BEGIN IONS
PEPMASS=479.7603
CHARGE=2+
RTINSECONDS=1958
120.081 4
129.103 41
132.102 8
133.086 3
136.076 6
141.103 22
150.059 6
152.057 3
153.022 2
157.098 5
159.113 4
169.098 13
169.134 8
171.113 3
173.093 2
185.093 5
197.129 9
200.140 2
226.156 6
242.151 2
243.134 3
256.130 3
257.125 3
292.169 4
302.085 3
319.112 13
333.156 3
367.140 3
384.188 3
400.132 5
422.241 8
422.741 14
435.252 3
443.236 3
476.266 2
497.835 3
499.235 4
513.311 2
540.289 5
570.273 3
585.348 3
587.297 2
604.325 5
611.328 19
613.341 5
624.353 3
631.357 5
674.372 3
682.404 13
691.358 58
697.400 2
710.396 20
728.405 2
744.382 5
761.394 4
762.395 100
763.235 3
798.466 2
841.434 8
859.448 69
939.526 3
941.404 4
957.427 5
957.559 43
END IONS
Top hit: VPASQRAVM
Match confidence: firm
Mods: none; Theoretical neutral mass: 957.5066 Da; Explained intensity: 60%; Backbone bonds with an ion: 7 of 8; Protein match: ATPase family AAA domain-containing protein 2B (ATAD2B, Q9ULI0); Location: 661-669; Protein's organism: Homo sapiens; Observed mass: 957.506 Da; Order not fixed by the main ion series: R6-A7
Assigned peaks: y1 150.059, y4 476.266, y5 604.325, y6 691.358, y7 762.395, y8 859.448, b2 197.129, b7 710.396, y5-NH3 587.297, y7-H2O 744.382, y8-H2O 841.434, a2 169.134, a7 682.404, internal PA-CO 141.103, internal PA 169.098, internal AV 171.113, internal PAS 256.130, internal PASQ 384.188, internal ASQR 443.236, internal PASQR 540.289, internal PASQRA 611.328

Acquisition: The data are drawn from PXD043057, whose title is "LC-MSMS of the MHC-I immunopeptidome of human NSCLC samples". The biological material was derived from Homo sapiens. Sample conditions: material: lung tumor tissue; clinical group: non-small cell lung carcinoma; extract: MHC class I immunoprecipitation (W6/32), eluted peptides. The peptides under study were measured in the absence of a protease digestion step. Instrument: orbitrap.